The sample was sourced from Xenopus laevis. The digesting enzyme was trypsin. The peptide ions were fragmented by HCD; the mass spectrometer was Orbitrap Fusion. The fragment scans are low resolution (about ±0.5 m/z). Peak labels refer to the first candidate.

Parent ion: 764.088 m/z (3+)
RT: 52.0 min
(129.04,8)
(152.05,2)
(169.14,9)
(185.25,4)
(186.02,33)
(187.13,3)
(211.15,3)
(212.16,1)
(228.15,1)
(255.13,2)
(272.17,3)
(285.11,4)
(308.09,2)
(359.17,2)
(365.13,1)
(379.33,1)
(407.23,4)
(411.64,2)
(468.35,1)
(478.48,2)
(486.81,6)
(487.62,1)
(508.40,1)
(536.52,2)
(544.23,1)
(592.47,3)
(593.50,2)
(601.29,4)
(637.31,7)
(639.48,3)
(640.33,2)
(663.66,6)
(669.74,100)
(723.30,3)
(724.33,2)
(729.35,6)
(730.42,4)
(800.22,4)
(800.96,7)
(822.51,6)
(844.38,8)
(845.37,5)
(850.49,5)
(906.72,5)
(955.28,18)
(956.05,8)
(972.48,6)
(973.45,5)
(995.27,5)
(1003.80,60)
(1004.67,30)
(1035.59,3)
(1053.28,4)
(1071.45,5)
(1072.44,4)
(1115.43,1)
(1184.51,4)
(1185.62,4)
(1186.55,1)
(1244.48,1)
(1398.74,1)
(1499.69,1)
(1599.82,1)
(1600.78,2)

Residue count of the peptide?
Its length is 22 residues.

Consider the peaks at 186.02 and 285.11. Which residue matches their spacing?
For a gap of 99.09, the match is valine (V), with residue mass 99.07.

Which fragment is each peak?
- b_2-NH3, 169.14
- b_2, 186.02
- y_2, 272.17
- b_3, 285.11
- y_3, 359.17
- y_9++, 486.81
- y_5, 544.23
- b_6, 592.47
- y_6, 601.29
- y_18+++, 637.31
- y_19+++, 669.74
- y_7, 729.35
- y_7 isotope, 730.42
- y_8, 844.38
- y_17++, 906.72
- y_18++, 955.28
- y_9, 972.48
- y_9 isotope, 973.45
- y_19++, 1003.80
- y_20++, 1053.28
- y_10, 1071.45
- y_10 isotope, 1072.44
- y_11, 1184.51
- y_15, 1599.82

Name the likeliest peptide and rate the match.
GQVPPLVTTNVLVKDQGNASPR, 0.99

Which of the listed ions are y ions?
y2, y3, y5, y6, y7, y8, y9, y10, y11, y15, y17, y18, y19 and y20.

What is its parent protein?
Protein transport protein Sec24C isoform X1 (sec24c.L, A0A8J0T9Y2), residues 432 to 453 (shared; other genes: 2).